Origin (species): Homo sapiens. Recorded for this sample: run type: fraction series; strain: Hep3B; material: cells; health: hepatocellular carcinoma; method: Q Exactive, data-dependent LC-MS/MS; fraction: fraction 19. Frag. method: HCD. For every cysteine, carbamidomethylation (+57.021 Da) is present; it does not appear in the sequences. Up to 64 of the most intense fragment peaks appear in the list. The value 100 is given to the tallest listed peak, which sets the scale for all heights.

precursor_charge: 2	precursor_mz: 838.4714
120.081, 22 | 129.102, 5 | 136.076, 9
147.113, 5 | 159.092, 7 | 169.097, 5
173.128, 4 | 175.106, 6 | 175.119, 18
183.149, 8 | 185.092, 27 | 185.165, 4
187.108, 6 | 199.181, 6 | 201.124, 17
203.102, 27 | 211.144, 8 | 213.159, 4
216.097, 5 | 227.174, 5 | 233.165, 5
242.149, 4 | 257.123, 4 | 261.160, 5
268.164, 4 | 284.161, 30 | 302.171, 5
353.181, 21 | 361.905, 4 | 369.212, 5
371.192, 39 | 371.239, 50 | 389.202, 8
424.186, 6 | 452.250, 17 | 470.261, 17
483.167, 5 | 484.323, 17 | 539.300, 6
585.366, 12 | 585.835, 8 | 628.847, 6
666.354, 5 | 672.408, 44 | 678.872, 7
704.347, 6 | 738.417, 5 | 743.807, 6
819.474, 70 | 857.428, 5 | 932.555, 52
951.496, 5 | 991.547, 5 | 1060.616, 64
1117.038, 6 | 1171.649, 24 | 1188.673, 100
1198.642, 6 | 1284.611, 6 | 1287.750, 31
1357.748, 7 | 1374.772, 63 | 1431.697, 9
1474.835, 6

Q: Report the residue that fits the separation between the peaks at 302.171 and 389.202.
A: The gap equals 87.031 and corresponds to serine (S), which has a residue mass of 87.032.

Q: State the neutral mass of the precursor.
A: 1674.928 Da, which is the difference m/z − 1.00728 multiplied by 2.

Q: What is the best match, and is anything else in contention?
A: TTVSVQQLFSTLPVR, 0.99

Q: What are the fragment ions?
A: 1188.673 y10 | 819.474 y7 | 1060.616 y9 | 1374.772 y12 | 932.555 y8 | 371.239 y3 | 672.408 y6 | 371.192 b4-H2O | 1287.750 y11 | 284.161 b3-H2O | 203.102 b2 | 185.092 b2-H2O | 1171.649 y10-NH3 | 120.081 imm(F) | 175.119 y1 | 484.323 y4 | 201.124 internal-TV | 470.261 b5-H2O | 585.366 y5 | 389.202 b4 | 211.144 internal-LP | 585.835 y10-H2O²⁺ | 183.149 internal-LP-CO | 1357.748 y12-NH3 | 187.108 internal-VS | 175.106 a2 | 169.097 internal-VS-H2O | 261.160 internal-LF | 302.171 b3 | 233.165 internal-LF-CO | 242.149 internal-QL | 173.128 internal-TV-CO | 257.123 internal-QQ

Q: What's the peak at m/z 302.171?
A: The ion b3 accounts for m/z 302.171: the first 3 residues (TTV), charge 1+.